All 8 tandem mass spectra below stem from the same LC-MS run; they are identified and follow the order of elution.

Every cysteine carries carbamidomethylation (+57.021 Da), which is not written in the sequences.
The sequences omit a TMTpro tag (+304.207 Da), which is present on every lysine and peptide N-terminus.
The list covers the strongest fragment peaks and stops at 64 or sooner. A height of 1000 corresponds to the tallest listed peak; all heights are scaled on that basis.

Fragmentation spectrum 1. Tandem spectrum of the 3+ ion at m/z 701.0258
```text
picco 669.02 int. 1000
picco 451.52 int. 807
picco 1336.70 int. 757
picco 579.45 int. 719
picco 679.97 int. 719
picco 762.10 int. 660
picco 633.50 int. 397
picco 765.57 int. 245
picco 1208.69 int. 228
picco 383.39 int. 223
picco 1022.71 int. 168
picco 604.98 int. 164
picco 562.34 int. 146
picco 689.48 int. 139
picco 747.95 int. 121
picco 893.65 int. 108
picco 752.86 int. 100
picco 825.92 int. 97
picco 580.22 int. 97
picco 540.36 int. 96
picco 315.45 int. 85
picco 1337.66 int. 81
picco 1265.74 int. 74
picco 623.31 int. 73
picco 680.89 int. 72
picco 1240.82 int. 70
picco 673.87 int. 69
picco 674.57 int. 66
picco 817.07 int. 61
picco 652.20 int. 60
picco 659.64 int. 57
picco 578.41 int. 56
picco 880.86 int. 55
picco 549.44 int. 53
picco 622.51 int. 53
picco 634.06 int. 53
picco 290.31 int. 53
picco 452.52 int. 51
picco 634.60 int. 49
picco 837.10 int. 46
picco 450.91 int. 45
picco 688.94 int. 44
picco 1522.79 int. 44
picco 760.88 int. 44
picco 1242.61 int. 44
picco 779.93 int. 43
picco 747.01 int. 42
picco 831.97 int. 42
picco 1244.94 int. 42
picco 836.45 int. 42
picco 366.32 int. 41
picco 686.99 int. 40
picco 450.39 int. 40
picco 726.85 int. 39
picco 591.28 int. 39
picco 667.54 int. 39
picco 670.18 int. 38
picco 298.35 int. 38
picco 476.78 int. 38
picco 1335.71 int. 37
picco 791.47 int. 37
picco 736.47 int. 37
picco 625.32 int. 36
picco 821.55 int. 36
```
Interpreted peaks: 290.31 = y2++, 383.39 = y3++, 451.52 = y1, 452.52 = y1 13C, 540.36 = y6++, 549.44 = b2, 579.45 = y2, 604.98 = b7++, 633.50 = b8++, 669.02 = b9++, 752.86 = b10-H2O++, 762.10 = b10++, 765.57 = y3, 817.07 = b11-H2O++, 825.92 = b11++, 893.65 = y5, 1022.71 = b6, 1208.69 = b7, 1265.74 = b8, 1336.70 = b9, 1337.66 = b9 13C, 1522.79 = b10
Putative peptide: PFDQDDWGAWQK
Estimated probability: 99%
Mods: only the fixed ones | Monoisotopic mass: 2100.0562 Da | Backbone bonds with an ion: 7 of 11 | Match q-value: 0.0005 | Termini: one end was not made by the enzyme

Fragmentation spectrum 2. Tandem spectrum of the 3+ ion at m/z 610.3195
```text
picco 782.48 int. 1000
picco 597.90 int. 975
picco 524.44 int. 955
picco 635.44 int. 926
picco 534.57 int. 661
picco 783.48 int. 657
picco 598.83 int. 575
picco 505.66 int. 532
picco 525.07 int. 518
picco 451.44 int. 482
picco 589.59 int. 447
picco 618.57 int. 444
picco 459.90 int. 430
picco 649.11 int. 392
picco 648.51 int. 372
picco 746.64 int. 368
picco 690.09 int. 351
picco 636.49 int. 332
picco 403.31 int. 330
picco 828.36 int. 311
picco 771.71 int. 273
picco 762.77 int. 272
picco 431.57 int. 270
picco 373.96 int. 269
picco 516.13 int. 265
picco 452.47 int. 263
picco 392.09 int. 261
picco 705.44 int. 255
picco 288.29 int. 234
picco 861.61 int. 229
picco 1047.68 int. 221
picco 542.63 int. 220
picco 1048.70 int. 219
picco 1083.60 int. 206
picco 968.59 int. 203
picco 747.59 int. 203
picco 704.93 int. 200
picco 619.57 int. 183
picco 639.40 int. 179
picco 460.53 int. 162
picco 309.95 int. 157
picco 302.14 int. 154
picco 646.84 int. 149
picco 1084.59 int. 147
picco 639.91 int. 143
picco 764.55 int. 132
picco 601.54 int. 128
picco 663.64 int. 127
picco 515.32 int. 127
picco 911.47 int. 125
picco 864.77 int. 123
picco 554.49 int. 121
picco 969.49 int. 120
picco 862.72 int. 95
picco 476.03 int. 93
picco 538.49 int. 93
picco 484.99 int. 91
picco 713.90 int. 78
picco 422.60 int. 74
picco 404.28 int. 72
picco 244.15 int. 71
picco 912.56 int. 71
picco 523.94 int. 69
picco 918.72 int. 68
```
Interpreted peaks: 288.29 = y2, 392.09 = y6++, 403.31 = y3, 404.28 = y3 13C, 459.90 = b6++, 476.03 = y8-H2O++, 484.99 = y8++, 524.44 = b7++, 534.57 = y4, 542.63 = y9++, 597.90 = b8++, 618.57 = b3, 619.57 = b3 13C, 635.44 = y5, 636.49 = y5 13C, 648.51 = b9++, 713.90 = b10++, 746.64 = b4, 747.59 = b4 13C, 764.55 = y6-H2O, 771.71 = b11++, 782.48 = y6, 783.48 = y6 13C, 828.36 = b12++, 861.61 = b5, 862.72 = b5 13C, 911.47 = y7, 912.56 = y7 13C, 918.72 = b6, 968.59 = y8, 969.49 = y8 13C, 1047.68 = b7, 1083.60 = y9, 1084.59 = y9 13C
Putative peptide: SLLQDGEFTMDLR
Estimated probability: 99%
Mods: only the fixed ones | Monoisotopic mass: 1827.9361 Da | Backbone bonds with an ion: 10 of 12 | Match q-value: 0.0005 | Termini: one end was not made by the enzyme

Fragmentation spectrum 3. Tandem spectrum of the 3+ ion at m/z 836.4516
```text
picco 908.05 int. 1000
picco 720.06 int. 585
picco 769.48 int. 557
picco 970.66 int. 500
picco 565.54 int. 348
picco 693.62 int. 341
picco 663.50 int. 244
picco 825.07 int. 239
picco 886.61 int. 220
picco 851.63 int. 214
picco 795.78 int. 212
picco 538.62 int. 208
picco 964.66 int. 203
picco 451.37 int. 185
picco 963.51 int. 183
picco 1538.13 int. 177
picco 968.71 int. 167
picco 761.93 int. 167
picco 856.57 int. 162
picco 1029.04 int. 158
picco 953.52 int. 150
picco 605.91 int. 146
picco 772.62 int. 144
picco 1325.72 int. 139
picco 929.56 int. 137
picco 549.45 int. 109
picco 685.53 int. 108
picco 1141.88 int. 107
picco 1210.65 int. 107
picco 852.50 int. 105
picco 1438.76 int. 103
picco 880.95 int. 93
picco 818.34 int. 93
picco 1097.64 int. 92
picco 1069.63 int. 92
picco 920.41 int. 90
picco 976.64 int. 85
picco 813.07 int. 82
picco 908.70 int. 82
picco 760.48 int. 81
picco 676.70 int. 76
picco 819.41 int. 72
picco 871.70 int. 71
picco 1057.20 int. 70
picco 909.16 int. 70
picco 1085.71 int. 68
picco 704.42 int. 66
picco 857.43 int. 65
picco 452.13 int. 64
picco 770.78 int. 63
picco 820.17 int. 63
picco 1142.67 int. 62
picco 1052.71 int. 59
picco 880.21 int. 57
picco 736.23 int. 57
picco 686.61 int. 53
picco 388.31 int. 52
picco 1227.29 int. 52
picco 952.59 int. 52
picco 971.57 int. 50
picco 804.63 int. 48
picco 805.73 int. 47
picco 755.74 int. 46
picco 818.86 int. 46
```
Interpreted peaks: 451.37 = y1, 549.45 = b6++, 565.54 = y2, 605.91 = b7++, 663.50 = b8++, 693.62 = y3, 704.42 = b3, 720.06 = b9++, 760.48 = b10-H2O++, 769.48 = b10++, 770.78 = y10++, 856.57 = y4, 857.43 = y4 13C, 908.05 = b12++, 952.59 = y5-H2O, 968.71 = b5, 970.66 = y5, 971.57 = y5 13C, 1029.04 = b14++, 1069.63 = y6, 1097.64 = b6, 1210.65 = b7, 1325.72 = b8, 1438.76 = b9, 1538.13 = b10
Putative peptide: VWNTYELDLVNYQNK
Estimated probability: 99%
Mods: only the fixed ones | Monoisotopic mass: 2506.3353 Da | Backbone bonds with an ion: 11 of 14 | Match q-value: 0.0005 | Termini: one end was not made by the enzyme

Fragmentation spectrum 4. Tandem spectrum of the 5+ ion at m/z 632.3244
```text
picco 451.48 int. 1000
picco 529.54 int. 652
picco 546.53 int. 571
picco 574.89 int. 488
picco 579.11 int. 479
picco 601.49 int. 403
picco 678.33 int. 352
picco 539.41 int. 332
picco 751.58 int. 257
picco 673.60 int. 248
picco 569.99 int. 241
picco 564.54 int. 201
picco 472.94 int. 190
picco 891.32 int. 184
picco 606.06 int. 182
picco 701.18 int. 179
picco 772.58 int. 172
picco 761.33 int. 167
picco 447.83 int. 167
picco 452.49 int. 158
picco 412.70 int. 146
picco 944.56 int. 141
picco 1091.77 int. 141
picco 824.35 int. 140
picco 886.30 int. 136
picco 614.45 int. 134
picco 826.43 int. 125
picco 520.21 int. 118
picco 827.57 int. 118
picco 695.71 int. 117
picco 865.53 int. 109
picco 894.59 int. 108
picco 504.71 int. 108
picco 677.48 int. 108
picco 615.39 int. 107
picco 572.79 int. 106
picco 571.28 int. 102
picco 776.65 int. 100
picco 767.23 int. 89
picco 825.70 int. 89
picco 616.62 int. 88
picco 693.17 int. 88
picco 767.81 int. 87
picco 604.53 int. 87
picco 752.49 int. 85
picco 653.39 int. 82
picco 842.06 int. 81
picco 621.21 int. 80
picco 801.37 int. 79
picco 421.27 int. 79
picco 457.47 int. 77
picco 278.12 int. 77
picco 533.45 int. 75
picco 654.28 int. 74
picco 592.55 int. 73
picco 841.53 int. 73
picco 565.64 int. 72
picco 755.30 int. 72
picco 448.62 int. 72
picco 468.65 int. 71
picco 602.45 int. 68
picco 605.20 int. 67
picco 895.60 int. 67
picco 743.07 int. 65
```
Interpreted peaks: 421.27 = y4++, 451.48 = y1, 452.49 = y1 13C, 529.54 = b7++, 539.41 = b2, 546.53 = y2-H2O, 564.54 = y2, 565.64 = y2 13C, 579.11 = b8++, 601.49 = y7++, 678.33 = y3, 751.58 = b12++, 772.58 = y10++, 841.53 = y4, 865.53 = b14++, 886.30 = y13++, 894.59 = b6, 895.60 = b6 13C
Putative peptide: YAPSGNYVACGGLDNICSIYNLK
Estimated probability: 90%
Mods: only the fixed ones | Monoisotopic mass: 3156.5869 Da | Backbone bonds with an ion: 13 of 22 | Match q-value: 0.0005 | Termini: one end was not made by the enzyme

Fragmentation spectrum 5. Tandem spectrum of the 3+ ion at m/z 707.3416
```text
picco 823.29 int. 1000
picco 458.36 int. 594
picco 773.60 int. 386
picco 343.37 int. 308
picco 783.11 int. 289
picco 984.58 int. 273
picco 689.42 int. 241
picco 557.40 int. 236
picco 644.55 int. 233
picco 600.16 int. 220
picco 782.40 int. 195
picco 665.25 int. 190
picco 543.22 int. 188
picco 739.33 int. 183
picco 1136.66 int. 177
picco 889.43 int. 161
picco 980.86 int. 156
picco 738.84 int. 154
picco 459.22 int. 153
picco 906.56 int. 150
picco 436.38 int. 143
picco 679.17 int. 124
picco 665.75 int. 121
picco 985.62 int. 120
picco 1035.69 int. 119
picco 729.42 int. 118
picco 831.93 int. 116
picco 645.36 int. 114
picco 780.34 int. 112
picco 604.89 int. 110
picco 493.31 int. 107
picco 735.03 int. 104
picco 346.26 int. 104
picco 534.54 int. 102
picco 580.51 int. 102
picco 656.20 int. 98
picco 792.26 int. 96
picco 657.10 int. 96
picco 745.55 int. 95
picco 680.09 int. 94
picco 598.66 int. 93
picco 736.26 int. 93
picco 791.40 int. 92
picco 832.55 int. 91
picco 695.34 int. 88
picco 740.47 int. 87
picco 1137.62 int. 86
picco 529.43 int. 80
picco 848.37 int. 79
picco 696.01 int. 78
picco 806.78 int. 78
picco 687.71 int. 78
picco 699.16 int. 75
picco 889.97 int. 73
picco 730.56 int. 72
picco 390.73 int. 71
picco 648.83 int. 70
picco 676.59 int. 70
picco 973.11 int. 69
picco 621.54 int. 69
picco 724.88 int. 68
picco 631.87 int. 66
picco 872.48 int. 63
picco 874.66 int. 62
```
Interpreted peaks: 343.37 = y3, 436.38 = b1, 458.36 = y4, 459.22 = y4 13C, 557.40 = y5, 644.55 = y6, 645.36 = y6 13C, 665.75 = b8++, 773.60 = b10-H2O++, 782.40 = b10++, 823.29 = b11-H2O++, 831.93 = b11++, 889.43 = b12++ or y8-NH3, 906.56 = y8, 984.58 = b5, 985.62 = b5 13C, 1035.69 = y9, 1136.66 = y10, 1137.62 = y10 13C
Putative peptide: MFQCITEDFSVDPAR
Estimated probability: 99%
Mods: only the fixed ones | Monoisotopic mass: 2119.0039 Da | Backbone bonds with an ion: 9 of 14 | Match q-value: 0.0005 | Termini: one end was not made by the enzyme

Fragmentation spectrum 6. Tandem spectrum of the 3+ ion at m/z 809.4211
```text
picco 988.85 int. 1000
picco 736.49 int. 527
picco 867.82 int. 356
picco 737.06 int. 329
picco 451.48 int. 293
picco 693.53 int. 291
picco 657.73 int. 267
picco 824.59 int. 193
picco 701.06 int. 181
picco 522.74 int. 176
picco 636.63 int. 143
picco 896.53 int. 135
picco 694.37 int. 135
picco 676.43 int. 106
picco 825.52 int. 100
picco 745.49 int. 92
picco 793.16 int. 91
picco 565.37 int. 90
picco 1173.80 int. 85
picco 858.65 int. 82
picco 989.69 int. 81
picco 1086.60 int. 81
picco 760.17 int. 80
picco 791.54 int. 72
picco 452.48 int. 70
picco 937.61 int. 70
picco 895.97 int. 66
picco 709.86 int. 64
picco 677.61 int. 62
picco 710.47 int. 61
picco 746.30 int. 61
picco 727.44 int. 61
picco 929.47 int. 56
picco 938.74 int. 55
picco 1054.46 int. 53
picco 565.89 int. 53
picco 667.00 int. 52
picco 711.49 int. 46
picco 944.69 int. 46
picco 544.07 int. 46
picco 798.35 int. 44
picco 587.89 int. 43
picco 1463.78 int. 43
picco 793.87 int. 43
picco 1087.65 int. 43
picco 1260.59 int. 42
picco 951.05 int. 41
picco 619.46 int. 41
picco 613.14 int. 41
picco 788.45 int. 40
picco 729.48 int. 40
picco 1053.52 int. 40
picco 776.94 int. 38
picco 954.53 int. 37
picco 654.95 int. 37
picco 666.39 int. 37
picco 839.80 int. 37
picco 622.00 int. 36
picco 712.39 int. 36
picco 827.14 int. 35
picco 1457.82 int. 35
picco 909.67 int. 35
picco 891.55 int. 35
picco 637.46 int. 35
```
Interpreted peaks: 451.48 = y1, 622.00 = b9-H2O++, 636.63 = y3, 637.46 = y3 13C, 657.73 = b10-H2O++, 693.53 = y4, 694.37 = y4 13C, 701.06 = b11-H2O++, 736.49 = b12-H2O++, 745.49 = b12++, 793.16 = b13-H2O++, 824.59 = y5, 825.52 = y5 13C, 858.65 = b5, 867.82 = b14++, 988.85 = b17++, 1086.60 = b7, 1087.65 = b7 13C, 1173.80 = b8
Putative peptide: FDSFGDLSSASAIMGNAK
Estimated probability: 99%
Mods: only the fixed ones | Monoisotopic mass: 2425.2445 Da | Backbone bonds with an ion: 8 of 17 | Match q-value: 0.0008 | Termini: one end was not made by the enzyme

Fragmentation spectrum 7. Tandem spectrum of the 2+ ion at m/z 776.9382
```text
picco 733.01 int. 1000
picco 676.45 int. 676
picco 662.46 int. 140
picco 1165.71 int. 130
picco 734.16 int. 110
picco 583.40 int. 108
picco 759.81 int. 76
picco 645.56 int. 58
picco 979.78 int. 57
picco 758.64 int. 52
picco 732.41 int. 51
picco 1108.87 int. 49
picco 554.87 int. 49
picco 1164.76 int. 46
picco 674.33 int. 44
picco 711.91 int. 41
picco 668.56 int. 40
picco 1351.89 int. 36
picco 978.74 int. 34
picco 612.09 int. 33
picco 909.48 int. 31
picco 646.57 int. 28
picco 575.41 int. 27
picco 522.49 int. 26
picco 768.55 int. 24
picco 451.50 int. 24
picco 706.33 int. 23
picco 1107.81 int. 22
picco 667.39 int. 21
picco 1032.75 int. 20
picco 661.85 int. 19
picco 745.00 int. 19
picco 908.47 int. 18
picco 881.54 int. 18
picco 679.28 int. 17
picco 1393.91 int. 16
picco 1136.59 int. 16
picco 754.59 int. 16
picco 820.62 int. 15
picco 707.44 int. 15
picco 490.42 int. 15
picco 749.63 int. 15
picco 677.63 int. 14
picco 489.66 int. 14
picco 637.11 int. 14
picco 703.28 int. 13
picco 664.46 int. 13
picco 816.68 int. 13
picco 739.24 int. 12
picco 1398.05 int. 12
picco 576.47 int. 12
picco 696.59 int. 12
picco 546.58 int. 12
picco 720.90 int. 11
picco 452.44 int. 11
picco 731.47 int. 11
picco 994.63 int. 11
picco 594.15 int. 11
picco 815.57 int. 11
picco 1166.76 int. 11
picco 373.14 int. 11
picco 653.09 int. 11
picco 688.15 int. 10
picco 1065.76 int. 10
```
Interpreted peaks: 575.41 = y5, 576.47 = y5 13C, 645.56 = b4, 646.57 = b4 13C, 758.64 = b5, 978.74 = b7, 1107.81 = b8, 1164.76 = b9
Putative peptide: GALVLGYEGWLA
Estimated probability: 85%
Alternatives: something else (confidence 15%)
Mods: only the fixed ones | Monoisotopic mass: 1551.8622 Da | Backbone bonds with an ion: 5 of 11 | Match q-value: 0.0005 | Termini: one end was not made by the enzyme

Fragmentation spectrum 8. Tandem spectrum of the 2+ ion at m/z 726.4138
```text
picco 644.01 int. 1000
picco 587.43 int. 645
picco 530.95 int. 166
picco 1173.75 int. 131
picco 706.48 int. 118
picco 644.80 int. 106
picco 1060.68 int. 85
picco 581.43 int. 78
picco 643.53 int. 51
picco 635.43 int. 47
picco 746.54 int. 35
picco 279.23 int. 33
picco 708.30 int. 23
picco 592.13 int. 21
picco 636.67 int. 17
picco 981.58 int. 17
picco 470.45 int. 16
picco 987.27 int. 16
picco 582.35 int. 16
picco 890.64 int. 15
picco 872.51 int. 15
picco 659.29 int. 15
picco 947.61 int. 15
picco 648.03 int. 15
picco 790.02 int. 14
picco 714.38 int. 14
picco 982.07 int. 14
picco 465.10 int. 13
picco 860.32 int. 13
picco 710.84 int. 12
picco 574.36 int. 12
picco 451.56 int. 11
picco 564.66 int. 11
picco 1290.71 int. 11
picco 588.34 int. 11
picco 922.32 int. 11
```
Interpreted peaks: 279.23 = y2, 706.48 = b3, 746.54 = y7, 872.51 = b5-H2O, 947.61 = b6, 1060.68 = b7, 1173.75 = b8
Putative peptide: TWNPSGLLLF
Estimated probability: 90%
Mods: only the fixed ones | Monoisotopic mass: 1450.8145 Da | Backbone bonds with an ion: 4 of 9 | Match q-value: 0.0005 | Termini: one end was not made by the enzyme

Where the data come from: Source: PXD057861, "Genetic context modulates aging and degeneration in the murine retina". The biological source of the sample is Mus musculus. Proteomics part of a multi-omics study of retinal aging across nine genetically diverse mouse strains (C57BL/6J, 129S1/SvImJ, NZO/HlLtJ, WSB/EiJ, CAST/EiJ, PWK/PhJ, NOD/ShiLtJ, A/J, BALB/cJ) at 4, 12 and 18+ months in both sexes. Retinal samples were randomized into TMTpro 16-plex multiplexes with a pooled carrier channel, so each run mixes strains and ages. For digestion, trypsin was used. Fragmentation was carried out by CID, with Orbitrap Eclipse as the instrument. Expect fragment mass errors of up to 0.5 m/z.